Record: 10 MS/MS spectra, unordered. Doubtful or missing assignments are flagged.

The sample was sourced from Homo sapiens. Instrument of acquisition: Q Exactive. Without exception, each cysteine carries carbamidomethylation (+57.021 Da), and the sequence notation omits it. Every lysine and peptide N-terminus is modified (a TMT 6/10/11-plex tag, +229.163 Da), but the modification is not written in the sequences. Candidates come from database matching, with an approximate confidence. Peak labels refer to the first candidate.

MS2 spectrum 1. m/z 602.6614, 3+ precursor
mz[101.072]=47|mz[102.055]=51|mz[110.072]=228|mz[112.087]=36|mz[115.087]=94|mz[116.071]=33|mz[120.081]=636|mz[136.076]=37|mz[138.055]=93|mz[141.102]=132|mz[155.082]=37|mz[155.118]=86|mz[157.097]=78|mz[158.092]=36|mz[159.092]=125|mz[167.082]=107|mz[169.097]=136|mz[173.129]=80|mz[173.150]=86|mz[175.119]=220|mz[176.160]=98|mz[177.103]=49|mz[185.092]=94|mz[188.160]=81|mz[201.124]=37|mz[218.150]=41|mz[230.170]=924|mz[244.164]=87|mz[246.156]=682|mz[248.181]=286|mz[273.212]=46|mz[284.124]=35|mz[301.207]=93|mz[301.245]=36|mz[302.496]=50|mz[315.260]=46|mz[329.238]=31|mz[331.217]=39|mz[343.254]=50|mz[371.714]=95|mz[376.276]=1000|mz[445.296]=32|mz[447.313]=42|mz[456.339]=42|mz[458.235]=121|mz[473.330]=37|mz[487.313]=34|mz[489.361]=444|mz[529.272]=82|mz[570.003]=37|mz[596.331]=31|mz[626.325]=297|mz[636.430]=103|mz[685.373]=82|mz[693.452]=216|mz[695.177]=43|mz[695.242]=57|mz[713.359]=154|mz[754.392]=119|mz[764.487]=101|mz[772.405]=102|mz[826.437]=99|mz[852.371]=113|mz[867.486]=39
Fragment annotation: imm(R-NH3) = 112.087, imm(F) = 120.081, imm(W) = 159.092, whole tag = 230.170, b2^2+ = 244.164, b1 = 331.217, b4-H3PO4^2+ = 371.714, y1 = 376.276, y2 = 489.361, precursor-H3PO4^3+ = 570.003, y3 = 636.430, y4 = 693.452, y5 = 764.487
Ranked matches:
1. TRWS[Phospho]TTAGFLK (90%)
2. TRWST[Phospho]TAGFLK (5%)
Precursor error: -1.0 ppm; Matched intensity: 44%; From protein: Partitioning defective 3 homolog (PARD3, Q8TEW0)

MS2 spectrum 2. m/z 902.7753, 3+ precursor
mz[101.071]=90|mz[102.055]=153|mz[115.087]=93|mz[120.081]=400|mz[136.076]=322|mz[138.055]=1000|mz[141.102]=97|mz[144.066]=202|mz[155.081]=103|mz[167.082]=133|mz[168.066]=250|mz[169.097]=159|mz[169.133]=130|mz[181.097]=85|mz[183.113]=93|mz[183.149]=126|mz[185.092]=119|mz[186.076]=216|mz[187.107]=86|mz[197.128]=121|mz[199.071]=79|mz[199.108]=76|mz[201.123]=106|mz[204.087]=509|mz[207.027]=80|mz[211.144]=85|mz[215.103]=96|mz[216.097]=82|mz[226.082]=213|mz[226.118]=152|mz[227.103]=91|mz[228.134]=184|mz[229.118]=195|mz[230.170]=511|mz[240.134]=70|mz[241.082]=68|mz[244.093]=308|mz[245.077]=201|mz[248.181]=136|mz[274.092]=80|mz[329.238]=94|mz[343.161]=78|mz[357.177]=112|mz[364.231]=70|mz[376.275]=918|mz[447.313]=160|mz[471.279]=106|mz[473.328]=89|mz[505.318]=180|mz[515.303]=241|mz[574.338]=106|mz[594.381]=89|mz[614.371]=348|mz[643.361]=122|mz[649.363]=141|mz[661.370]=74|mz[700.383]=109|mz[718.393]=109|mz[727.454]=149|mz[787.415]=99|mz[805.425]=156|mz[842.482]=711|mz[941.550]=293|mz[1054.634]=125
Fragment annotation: imm(E) = 102.055, imm(Y) = 136.076, whole tag = 230.170, b1 = 329.238, internal NEV = 343.161, internal LNE = 357.177, y1 = 376.275, y2 = 505.318, b3 = 515.303, y3-H3PO4 = 574.338, b4 = 614.371, y4-H3PO4 = 661.370, y5-H3PO4 = 718.393, b5 = 727.454, y6-H3PO4 = 805.425, b6 = 842.482, b7 = 941.550, b8 = 1054.634
Ranked matches:
1. VADVLDVLNEVDEYSGSS[Phospho]EK (75%)
2. VADVLDVLNEVDEYSGS[Phospho]SEK (25%)
From protein: Breast cancer type 1 susceptibility protein (BRCA1, P38398)

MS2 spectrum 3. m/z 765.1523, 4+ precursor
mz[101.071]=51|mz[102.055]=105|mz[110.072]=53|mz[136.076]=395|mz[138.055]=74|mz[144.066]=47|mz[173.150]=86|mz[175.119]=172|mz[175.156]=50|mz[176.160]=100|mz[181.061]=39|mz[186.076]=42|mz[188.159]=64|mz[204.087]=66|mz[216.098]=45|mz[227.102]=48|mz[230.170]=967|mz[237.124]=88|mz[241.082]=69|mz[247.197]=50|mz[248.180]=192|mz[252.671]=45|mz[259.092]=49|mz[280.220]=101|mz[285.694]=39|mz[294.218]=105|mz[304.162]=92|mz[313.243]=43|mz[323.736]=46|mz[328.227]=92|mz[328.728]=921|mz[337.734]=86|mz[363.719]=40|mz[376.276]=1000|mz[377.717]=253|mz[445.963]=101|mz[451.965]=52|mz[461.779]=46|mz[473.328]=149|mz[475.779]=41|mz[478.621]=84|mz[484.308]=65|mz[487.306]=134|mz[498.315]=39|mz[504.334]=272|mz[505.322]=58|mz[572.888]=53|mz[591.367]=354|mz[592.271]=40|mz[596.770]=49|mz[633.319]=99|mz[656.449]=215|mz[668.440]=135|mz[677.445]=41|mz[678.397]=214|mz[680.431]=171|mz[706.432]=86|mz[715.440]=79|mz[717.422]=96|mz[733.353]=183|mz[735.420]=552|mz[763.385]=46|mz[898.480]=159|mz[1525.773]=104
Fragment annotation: imm(Q) = 101.071, imm(Y) = 136.076, internal SQ = 216.098, whole tag = 230.170, y2^2+ = 252.671, b1^2+ = 294.218, b2-H3PO4^2+ = 328.728, y1 = 376.276, b2^2+ = 377.717, b4^2+ = 475.779, y2-NH3 = 487.306, y2 = 504.334, y3 = 591.367, b2-H3PO4 = 656.449, y4 = 678.397, y5 = 735.420, y13^2+ = 763.385, y6 = 898.480, y13 = 1525.773
Ranked matches:
1. KS[Phospho]PVGKS[Phospho]PPSTGSTYGSSQK isolated at M+1 (85%)
2. KS[Phospho]PVGKSPPS[Phospho]TGSTYGSSQK isolated at M+1 (5%)
Matched intensity: 62%; From protein: Thyroid hormone receptor-associated protein 3 (THRAP3, Q9Y2W1)

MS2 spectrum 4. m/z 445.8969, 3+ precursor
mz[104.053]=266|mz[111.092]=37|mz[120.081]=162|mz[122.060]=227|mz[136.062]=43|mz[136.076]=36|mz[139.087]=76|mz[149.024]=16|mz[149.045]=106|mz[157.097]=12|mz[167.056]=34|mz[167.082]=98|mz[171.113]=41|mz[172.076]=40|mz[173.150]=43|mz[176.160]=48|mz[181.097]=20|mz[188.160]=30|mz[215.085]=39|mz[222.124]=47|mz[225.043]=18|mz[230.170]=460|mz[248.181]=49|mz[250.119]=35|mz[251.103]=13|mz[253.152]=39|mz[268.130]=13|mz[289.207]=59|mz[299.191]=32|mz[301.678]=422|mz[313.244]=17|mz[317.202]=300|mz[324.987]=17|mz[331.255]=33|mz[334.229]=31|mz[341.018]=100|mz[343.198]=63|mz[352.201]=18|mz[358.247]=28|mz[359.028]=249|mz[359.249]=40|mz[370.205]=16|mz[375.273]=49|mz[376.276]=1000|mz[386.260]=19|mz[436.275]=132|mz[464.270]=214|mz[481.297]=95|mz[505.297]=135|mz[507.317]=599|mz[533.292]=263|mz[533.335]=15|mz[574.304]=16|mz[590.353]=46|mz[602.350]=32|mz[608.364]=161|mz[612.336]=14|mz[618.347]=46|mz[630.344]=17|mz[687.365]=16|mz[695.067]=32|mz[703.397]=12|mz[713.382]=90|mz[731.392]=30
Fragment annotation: imm(M) = 104.053, imm(F) = 120.081, whole tag = 230.170, a1 = 289.207, b1 = 317.202, y1-NH3 = 359.249, y1 = 376.276, a2 = 436.275, b2 = 464.270, y2 = 507.317, b3-H3PO4 = 533.292, y3-H2O = 590.353, y3 = 608.364, b4-H3PO4 = 630.344, b5-H3PO4 = 731.392
Ranked matches:
1. SFS[Phospho]PTMK (99%)
Precursor error: -1.7 ppm; Matched intensity: 58%; From protein: Protein strawberry notch homolog 1 (SBNO1, A3KN83)

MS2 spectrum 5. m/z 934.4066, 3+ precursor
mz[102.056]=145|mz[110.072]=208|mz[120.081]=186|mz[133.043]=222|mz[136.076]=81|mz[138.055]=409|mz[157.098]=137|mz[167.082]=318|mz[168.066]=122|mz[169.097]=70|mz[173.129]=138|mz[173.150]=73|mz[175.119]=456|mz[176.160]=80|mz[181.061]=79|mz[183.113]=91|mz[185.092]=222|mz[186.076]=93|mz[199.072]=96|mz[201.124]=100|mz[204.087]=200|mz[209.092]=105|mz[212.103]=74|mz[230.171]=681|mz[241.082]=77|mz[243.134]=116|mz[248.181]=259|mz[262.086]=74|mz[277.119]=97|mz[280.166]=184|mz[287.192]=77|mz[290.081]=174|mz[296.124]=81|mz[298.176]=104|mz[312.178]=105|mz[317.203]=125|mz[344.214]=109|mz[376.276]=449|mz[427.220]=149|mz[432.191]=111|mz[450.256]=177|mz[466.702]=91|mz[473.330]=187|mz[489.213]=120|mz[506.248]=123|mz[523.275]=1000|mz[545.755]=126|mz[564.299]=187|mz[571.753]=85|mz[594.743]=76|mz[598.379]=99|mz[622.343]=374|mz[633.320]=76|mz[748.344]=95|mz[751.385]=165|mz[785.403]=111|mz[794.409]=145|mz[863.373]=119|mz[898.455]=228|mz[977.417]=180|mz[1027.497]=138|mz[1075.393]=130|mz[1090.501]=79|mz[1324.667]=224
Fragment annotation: imm(E) = 102.056, imm(H) = 110.072, imm(F) = 120.081, imm(C(cam)) = 133.043, imm(Y) = 136.076, internal PS-CO = 157.098, internal PS-H2O = 167.082, internal SL-CO = 173.129, y1 = 175.119, internal SL-H2O = 183.113, internal PS = 185.092, internal SL = 201.124, internal PN = 212.103, whole tag = 230.171, internal LE = 243.134, internal CE-CO = 262.086, internal EF = 277.119, internal PSL-H2O = 280.166, b1 = 287.192, internal CE = 290.081, internal PSL = 298.176, y2 = 312.178, internal EPSL = 427.220, b2 = 450.256, y4-NH3 = 506.248, y4 = 523.275, b3 = 564.299, y5 = 622.343, b4-H3PO4 = 633.320, b5-H3PO4 = 748.344, y6 = 751.385, b6-H3PO4 = 863.373, y7 = 898.455, b7-H3PO4 = 977.417, y8 = 1027.497, b7 = 1075.393, b8-H3PO4 = 1090.501, y11 = 1324.667
Ranked matches:
1. GYNS[Phospho]DDNLCEPSLEFEVPNHR (99%)
Precursor error: -0.8 ppm; Matched intensity: 68%; From protein: Protein Daple (CCDC88C, Q9P219)

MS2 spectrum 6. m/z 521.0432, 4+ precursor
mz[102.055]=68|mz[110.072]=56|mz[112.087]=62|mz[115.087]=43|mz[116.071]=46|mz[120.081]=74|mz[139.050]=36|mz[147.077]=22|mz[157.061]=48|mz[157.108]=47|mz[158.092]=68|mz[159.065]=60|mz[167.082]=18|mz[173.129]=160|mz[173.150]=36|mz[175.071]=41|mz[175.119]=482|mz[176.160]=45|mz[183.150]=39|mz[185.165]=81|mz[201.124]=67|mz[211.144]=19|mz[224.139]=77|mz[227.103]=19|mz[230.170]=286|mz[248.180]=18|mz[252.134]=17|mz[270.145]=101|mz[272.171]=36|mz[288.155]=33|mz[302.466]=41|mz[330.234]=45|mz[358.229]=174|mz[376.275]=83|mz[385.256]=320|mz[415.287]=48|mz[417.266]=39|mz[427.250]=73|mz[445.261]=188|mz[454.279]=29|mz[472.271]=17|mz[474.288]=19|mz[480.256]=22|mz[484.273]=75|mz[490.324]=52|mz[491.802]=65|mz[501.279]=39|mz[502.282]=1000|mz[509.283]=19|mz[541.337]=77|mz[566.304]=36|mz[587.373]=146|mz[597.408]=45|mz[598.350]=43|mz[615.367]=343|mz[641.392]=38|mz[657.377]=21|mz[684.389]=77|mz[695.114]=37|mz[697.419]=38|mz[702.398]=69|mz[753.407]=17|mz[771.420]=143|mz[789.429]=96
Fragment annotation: imm(R-NH3) = 112.087, internal SS-CO = 147.077, internal SS-H2O = 157.061, y1-H2O = 157.108, y1-NH3 = 158.092, internal LS-CO = 173.129, internal SS = 175.071, y1 = 175.119, internal PI-CO = 183.150, internal LS = 201.124, internal PI = 211.144, whole tag = 230.170, internal LSS-H2O = 270.145, internal LSS = 288.155, a1 = 330.234, b1 = 358.229, y3 = 385.256, internal GK = 415.287, a2 = 417.266, b2-H2O = 427.250, b2 = 445.261, y4-H3PO4 = 454.279, a3 = 474.288, b3-H2O = 484.273, y7-H3PO4^2+ = 491.802, b3 = 502.282, y8-H3PO4^2+ = 541.337, a4 = 587.373, b4 = 615.367, y10-H3PO4^2+ = 641.392, b5-H2O = 684.389, b5 = 702.398, b6-H2O = 771.420, b6 = 789.429
Ranked matches:
1. QSGLSSLVNGKS[Phospho]PIR (99%)
Precursor error: -0.5 ppm; Matched intensity: 79%; From protein: E3 ubiquitin-protein ligase TRIM33 (TRIM33, Q9UPN9)

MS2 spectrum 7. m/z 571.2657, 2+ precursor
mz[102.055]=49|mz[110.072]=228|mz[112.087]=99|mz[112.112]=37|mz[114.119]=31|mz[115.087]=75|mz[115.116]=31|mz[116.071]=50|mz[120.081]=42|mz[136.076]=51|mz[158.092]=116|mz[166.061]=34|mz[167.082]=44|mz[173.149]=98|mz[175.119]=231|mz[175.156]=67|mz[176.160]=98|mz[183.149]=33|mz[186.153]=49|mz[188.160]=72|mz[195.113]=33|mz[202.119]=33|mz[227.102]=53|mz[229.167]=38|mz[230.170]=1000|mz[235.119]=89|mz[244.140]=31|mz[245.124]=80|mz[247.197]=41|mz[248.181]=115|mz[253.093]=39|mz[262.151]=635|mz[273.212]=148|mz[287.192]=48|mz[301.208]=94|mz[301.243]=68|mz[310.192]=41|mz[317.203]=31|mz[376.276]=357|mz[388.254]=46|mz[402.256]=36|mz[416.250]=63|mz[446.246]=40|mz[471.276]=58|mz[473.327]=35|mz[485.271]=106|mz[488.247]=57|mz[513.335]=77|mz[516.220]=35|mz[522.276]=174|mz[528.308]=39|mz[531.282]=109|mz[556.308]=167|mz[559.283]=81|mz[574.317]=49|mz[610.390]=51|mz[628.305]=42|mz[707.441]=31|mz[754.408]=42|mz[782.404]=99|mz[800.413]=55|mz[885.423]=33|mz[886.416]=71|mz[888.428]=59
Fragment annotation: imm(E) = 102.055, imm(R-NH3) = 112.087, y1-NH3 = 158.092, y1 = 175.119, whole tag = 230.170, y2-H2O = 244.140, y2-NH3 = 245.124, y2 = 262.151, a1 = 388.254, b1 = 416.250, b2-H3PO4 = 485.271, y4 = 488.247, precursor-H3PO4^2+ = 522.276, b3-H3PO4 = 556.308, y5 = 559.283, y6-H3PO4 = 628.305, b5-H3PO4 = 782.404
Ranked matches:
1. WS[Phospho]APESR (99%)
Precursor error: +0.1 ppm; Matched intensity: 50%; From protein: Ataxin-1 (ATXN1, P54253)

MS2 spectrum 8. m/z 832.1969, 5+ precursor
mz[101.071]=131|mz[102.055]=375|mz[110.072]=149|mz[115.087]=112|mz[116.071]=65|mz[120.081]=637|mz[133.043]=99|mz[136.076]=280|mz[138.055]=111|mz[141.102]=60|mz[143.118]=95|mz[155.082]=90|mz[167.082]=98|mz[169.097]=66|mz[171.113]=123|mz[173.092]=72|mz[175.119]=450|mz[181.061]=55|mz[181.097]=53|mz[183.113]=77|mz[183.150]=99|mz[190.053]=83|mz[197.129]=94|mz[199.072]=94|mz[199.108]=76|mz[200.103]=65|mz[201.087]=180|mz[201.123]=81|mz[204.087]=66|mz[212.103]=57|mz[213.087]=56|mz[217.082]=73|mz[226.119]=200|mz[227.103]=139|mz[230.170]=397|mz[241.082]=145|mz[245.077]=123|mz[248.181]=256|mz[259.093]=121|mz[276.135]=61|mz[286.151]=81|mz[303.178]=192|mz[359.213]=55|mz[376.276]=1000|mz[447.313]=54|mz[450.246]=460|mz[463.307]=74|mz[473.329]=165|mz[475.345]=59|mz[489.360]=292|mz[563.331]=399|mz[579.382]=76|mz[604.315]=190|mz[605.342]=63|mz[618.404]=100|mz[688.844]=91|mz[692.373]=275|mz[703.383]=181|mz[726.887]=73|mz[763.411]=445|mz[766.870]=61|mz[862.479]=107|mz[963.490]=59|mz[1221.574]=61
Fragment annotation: -
Ranked matches: no confident match

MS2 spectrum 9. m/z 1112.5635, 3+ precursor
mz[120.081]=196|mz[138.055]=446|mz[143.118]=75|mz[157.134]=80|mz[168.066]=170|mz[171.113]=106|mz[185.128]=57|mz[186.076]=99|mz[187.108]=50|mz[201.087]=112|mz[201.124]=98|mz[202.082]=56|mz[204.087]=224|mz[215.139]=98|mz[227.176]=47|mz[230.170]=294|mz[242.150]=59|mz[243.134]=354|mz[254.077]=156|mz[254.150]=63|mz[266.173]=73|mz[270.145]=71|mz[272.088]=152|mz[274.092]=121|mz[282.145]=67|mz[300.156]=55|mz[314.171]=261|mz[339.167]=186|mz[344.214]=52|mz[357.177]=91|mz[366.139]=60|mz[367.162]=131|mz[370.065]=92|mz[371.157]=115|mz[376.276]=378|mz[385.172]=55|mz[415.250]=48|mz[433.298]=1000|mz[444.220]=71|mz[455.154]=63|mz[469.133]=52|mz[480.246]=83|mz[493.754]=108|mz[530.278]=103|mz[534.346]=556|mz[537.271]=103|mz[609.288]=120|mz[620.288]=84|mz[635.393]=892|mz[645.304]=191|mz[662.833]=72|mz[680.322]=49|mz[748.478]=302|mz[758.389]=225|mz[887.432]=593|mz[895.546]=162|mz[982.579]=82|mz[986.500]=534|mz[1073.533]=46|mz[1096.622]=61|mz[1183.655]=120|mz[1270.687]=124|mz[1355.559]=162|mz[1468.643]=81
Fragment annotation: imm(F) = 120.081, internal AV-CO = 143.118, internal AI-CO = 157.134, internal AV = 171.113, internal AI = 185.128, internal VS = 187.108, internal EA = 201.087, internal IS = 201.124, internal SN = 202.082, internal IT = 215.139, internal II = 227.176, whole tag = 230.170, internal AVA = 242.150, internal LE = 243.134, internal EAV-H2O = 282.145, internal EAV = 300.156, internal IEA = 314.171, b1 = 344.214, internal SS[Phospho]D = 370.065, y1 = 376.276, b2 = 415.250, y2 = 433.298, internal VSS[Phospho]D = 469.133, b3 = 530.278, y3 = 534.346, y4 = 635.393, b4 = 645.304, y5 = 748.478, b5 = 758.389, b6 = 887.432, y6 = 895.546, y7 = 982.579, b7 = 986.500, b8 = 1073.533, y8 = 1096.622, y9 = 1183.655, y10 = 1270.687, b10 = 1355.559, b11 = 1468.643
Ranked matches:
1. NADDLEVSS[Phospho]DIIEAVAISSNSFITTGK isolated at M+1 (95%)
Matched intensity: 73%; From protein: Lipopolysaccharide-responsive and beige-like anchor protein (LRBA, P50851)

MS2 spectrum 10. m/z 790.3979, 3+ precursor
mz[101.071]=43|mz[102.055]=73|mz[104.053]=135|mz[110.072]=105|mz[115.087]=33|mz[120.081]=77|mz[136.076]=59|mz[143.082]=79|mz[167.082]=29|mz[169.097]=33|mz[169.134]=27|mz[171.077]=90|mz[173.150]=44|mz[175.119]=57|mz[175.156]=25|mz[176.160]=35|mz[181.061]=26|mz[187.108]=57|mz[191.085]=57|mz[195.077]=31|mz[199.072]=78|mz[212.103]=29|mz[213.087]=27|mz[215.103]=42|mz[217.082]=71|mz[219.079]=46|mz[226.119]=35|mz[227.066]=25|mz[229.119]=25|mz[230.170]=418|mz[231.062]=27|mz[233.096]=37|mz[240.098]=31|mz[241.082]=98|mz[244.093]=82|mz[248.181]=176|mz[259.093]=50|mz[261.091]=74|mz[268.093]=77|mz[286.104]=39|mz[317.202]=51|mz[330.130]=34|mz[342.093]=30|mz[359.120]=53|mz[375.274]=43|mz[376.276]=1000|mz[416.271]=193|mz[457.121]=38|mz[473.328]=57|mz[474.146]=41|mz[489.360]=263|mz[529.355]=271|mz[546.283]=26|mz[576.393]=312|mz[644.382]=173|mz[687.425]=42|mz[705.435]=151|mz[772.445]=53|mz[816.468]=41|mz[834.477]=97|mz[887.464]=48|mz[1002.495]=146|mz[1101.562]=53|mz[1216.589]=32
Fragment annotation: imm(Q) = 101.071, imm(E) = 102.055, imm(M) = 104.053, internal DV-CO = 187.108, internal SM-CO = 191.085, internal DT-H2O = 199.072, internal DV = 215.103, internal DT = 217.082, internal SM = 219.079, internal LD = 229.119, whole tag = 230.170, internal DD = 231.062, internal ME-CO = 233.096, internal EE-H2O = 241.082, internal DQ = 244.093, internal EE = 259.093, internal ME = 261.091, b1 = 317.202, internal DDV = 330.130, internal DQD = 359.120, y1 = 376.276, b2 = 416.271, internal DQDD = 474.146, y2 = 489.360, b3 = 529.355, y3 = 576.393, b4 = 644.382, y4-H2O = 687.425, y4 = 705.435, b5 = 772.445, y5-H2O = 816.468, y5 = 834.477, b6 = 887.464, b7 = 1002.495, b8 = 1101.562, b9 = 1216.589
Ranked matches:
1. SVLDQDDVDTSMEESLK (99%)
Precursor error: -0.1 ppm; Matched intensity: 76%; From protein: Nesprin-2 (SYNE2, Q8WXH0)